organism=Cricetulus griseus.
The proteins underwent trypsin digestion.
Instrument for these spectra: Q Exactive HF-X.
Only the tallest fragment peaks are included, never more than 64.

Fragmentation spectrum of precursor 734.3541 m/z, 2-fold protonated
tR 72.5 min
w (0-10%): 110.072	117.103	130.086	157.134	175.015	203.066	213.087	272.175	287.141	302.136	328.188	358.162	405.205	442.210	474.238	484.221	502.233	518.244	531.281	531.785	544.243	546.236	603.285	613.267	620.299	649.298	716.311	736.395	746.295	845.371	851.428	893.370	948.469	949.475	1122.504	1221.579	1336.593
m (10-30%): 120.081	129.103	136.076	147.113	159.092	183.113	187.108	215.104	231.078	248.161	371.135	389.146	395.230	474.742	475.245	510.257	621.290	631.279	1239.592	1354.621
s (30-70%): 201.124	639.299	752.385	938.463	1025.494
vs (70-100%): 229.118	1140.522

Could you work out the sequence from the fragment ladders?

The precursor ion at m/z 734.3541 carries charge 2+, so its neutral mass is 1466.694 Da.

y series, C-terminal residue first, counted from water plus a proton (19.018):
y1 147.113: +128.095 = K
y2 248.161: +101.048 = T
y3 395.230: +147.069 = F
y4 510.257: +115.027 = possibly D
y5 639.299: +129.042 = E
y6 752.385: +113.086 = L/I
y7 938.463: +186.078 = W
y8 1025.494: +87.031 = S
y9 1140.522: +115.028 = possibly D
y10 1239.592: +99.070 = V
y11 1354.621: +115.029 = D
Delta mass, final y ion to intact peptide (MH+): 113.08 = L/I

With a proton (1.007) as the starting point, the b ladder from the N-terminus reads:
b2 229.118: +228.111 = a gap that could be D + L/I, or E + V, or M + P
b3 328.188: +99.070 = V

Sequence with mass gaps: LDV[gap 115.028]SWLE[gap 115.027]FTK. Leu and Ile weigh the same, so both are written L.

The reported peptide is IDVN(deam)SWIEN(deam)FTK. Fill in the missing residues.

- N(deam): calculated 115.027, observed 115.028
- N(deam): calculated 115.027, observed 115.027
Whole peptide: calculated 1466.693 Da, measured 1466.694.

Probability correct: 0.99
Assigned peaks:
| m/z | ion |
|---|---|
| 229.12 | b2 |
| 1140.52 | y9 |
| 639.30 | y5 |
| 938.46 | y7 |
| 752.39 | y6 |
| 201.12 | a2 |
| 1025.49 | y8 |
| 510.26 | y4 |
| 1239.59 | y10 |
| 1354.62 | y11 |
| 395.23 | y3 |
| 187.11 | int DV-CO |
| 159.09 | imm W |
| 147.11 | y1 |
| 248.16 | y2 |
| 120.08 | imm F |
| 129.10 | y1-H2O |
| 215.10 | int DV |
| 389.15 | int N(deam)SW |
| 371.14 | int N(deam)SW-H2O |
| 621.29 | y5-H2O |
| 502.23 | int N(deam)SWI |
| 620.30 | y10 2+ |
| 328.19 | b3 |
| 1122.50 | y9-H2O |
| 302.14 | int VN(deam)S |
| 130.09 | y1-NH3 |
| 544.24 | int WIEN(deam) |
| 1221.58 | y10-H2O |
| 203.07 | int N(deam)S |
| 358.16 | int IEN(deam) |